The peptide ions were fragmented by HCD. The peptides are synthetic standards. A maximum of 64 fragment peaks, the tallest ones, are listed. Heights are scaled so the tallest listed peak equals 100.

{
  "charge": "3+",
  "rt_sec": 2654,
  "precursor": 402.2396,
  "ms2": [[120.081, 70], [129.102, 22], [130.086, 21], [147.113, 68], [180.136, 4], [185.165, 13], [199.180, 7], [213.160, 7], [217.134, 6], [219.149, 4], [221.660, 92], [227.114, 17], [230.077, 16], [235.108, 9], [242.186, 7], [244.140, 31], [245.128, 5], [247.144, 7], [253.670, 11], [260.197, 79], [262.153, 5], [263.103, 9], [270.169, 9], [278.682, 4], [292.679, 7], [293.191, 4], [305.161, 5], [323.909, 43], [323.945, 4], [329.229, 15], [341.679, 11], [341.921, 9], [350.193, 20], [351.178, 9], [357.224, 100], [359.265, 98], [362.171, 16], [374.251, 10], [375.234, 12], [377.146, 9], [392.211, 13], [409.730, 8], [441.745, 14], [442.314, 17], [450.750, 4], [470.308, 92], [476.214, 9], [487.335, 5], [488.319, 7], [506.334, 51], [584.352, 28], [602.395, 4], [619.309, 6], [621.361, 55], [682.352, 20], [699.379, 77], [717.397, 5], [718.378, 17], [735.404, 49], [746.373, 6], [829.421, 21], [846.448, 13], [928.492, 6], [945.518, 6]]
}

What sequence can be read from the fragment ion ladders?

Precursor (3+) at m/z 402.2396: neutral mass 1203.697 Da.

y series (read from the C-terminus; start 19.018, water plus a proton):
y1 147.113: +128.095 = K
y2 260.197: +113.084 = L/I
y3 359.265: +99.068 = V
y4 506.334: +147.069 = F
y5 621.361: +115.027 = D
y6 735.404: +114.043 = N
Gap between the last y ion and the whole peptide (MH+): 469.30 = an unassigned stretch

Here is the b series, read from the N-terminus and starting from a proton (1.007):
b2 244.140: +243.133 = possibly D + K, or R + S (order not shown)
b3 357.224: +113.084 = L/I
b4 470.308: +113.084 = L/I
b5 584.352: +114.044 = N
b6 699.379: +115.027 = D
b7 846.448: +147.069 = F
b8 945.518: +99.070 = V
From: last b ion; to: whole peptide (MH+ - H2O); difference: 241.18 = possibly K + L/I (order not shown)

Reading, N- to C-terminus: [243.133]LLNDFVLK (unresolved stretches are given as masses). Read L as L or I.

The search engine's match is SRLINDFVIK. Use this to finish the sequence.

- SR: calculated 243.133, observed 243.133
Its calculated mass is 1203.698 Da, and the precursor gives 1203.697.

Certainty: high, 99%
Fragment matches: 357.224 (b3); 359.265 (y3); 470.308 (b4); 260.197 (y2); 699.379 (b6); 120.081 (imm(F)); 147.113 (y1); 621.361 (y5); 506.334 (y4); 735.404 (y6); 244.140 (b2); 584.352 (b5); 129.102 (y1-H2O); 829.421 (b7-NH3); 130.086 (y1-NH3); 682.352 (b6-NH3); 350.193 (b6++); 227.114 (b2-NH3); 442.314 (a4); 718.378 (y6-NH3); 362.171 (internal-DFV); 230.077 (internal-ND); 329.229 (a3); 846.448 (b7); 185.165 (internal-VI-CO); 253.670 (y4++); 341.679 (b6-NH3++); 235.108 (internal-DF-CO); 377.146 (internal-NDF); 263.103 (internal-DF); 476.214 (internal-NDFV); 292.679 (b5++); 213.160 (internal-VI); 247.144 (internal-FV); 242.186 (y2-H2O); 928.492 (b8-NH3); 945.518 (b8); 717.397 (y6-H2O); 219.149 (internal-FV-CO); 180.136 (y3++)